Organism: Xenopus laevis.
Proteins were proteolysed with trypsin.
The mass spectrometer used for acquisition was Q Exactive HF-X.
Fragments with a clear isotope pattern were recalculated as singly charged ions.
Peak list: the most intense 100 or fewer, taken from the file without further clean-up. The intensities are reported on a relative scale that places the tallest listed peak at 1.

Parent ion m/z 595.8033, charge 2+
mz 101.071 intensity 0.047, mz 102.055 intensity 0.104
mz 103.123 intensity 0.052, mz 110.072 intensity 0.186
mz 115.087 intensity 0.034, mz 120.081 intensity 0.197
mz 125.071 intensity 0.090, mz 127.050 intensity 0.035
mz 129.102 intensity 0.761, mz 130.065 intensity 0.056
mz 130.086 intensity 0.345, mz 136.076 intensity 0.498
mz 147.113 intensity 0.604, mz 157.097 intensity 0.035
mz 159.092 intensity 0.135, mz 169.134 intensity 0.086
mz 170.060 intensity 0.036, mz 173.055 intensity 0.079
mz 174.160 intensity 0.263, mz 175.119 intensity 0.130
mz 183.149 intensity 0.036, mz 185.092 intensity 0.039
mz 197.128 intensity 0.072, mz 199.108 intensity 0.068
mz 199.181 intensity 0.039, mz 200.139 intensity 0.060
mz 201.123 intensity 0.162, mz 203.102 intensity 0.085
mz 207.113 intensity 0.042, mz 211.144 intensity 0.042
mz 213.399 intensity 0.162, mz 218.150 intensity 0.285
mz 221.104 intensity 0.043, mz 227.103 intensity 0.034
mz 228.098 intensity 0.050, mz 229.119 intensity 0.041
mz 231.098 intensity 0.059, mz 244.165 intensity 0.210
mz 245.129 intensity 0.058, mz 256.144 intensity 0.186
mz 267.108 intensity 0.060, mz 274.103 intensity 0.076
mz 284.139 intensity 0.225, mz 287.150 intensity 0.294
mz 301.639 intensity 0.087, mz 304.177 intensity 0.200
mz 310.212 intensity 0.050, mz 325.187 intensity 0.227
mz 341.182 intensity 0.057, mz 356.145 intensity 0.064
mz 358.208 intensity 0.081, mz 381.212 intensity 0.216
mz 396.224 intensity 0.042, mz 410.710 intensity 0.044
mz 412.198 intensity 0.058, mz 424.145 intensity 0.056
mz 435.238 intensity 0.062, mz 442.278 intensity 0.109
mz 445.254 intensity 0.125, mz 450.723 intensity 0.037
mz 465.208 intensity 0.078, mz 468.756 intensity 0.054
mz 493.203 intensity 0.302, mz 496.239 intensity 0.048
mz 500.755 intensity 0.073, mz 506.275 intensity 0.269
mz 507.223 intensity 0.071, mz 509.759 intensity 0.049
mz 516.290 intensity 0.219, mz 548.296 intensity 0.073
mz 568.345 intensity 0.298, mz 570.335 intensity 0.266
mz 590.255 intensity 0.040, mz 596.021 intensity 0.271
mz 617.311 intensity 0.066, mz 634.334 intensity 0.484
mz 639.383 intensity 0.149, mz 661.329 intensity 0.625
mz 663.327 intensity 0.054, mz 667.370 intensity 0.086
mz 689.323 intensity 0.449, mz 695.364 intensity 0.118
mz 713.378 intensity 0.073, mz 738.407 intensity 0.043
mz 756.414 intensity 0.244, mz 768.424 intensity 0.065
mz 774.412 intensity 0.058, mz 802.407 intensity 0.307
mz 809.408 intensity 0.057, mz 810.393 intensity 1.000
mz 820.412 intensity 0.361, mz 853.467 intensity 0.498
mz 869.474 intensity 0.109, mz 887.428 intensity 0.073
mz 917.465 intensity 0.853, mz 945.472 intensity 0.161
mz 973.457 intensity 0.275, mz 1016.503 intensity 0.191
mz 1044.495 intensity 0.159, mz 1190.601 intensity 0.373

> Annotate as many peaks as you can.
y1 (147.113), y2 (218.150), y3 (381.212), y4 (496.239), y7 (887.428), b2 (304.177), b4 (548.296), b5 (695.364), b6 (810.393), b7 (973.457), b8 (1044.495), y1-H2O (129.102), y1-NH3 (130.086), y2-H2O (200.139), y2-NH3 (201.123), b2-NH3 (287.150), a5 (667.370), a8 (1016.503), parent (1190.601), PFFN(deam) internal (507.223), immonium F (120.081), immonium Y (136.076)

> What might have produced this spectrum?
FRPFFN(deam)YAK [high]

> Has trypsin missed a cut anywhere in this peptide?
There are none.